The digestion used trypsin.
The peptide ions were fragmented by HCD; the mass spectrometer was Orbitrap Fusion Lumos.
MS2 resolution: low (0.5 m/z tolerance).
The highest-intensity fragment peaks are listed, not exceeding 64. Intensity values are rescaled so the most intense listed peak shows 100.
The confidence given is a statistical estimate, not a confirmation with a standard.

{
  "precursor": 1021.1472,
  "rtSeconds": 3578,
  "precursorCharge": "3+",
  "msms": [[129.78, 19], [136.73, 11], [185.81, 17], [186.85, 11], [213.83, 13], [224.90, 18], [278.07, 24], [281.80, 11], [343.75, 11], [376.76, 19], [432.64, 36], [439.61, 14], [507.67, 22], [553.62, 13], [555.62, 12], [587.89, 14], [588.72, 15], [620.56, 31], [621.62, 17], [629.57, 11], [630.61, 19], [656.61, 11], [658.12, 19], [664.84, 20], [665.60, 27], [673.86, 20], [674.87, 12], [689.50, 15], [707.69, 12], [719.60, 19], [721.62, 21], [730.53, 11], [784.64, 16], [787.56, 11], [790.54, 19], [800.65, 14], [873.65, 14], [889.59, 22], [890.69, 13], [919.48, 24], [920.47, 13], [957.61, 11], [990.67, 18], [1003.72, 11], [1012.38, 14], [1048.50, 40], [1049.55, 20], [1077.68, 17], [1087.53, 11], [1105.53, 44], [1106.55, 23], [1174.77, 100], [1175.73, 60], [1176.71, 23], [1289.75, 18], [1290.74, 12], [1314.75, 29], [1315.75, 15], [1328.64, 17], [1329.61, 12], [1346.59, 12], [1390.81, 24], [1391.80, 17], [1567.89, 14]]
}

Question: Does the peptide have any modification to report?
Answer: Yes, the peptide is modified: carbamidomethylation on C2, carbamidomethylation on C5 and carbamidomethylation on C25.

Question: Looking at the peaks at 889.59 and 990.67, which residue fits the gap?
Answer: A residue mass of 101.05, that of threonine (T), matches the observed gap of 101.08.

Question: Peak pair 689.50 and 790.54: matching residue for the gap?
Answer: The separation is 101.04, consistent with threonine (T) at residue mass 101.05.

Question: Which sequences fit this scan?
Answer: RC(cam)DPC(cam)TEEGPGSILVTDPSTGLVLC(cam)EAK (near certain, 99%)

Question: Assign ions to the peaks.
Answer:
553.62 b9^2
620.56 y5
630.61 b11^2
673.86 b12^2
689.50 b5
719.60 y6
730.53 b13^2
790.54 b6
889.59 y8
890.69 y8 isotope
919.48 b7
920.47 b7 isotope
990.67 y9
1048.50 b8
1049.55 b8 isotope
1077.68 y10
1105.53 b9
1106.55 b9 isotope
1174.77 y11
1175.73 y11 isotope
1289.75 y12
1290.74 y12 isotope
1328.64 b12-18
1346.59 b12
1390.81 y13
1391.80 y13 isotope

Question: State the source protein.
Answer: Aldehyde dehydrogenase domain-containing protein (A0A913WQ68), residues 53 to 80.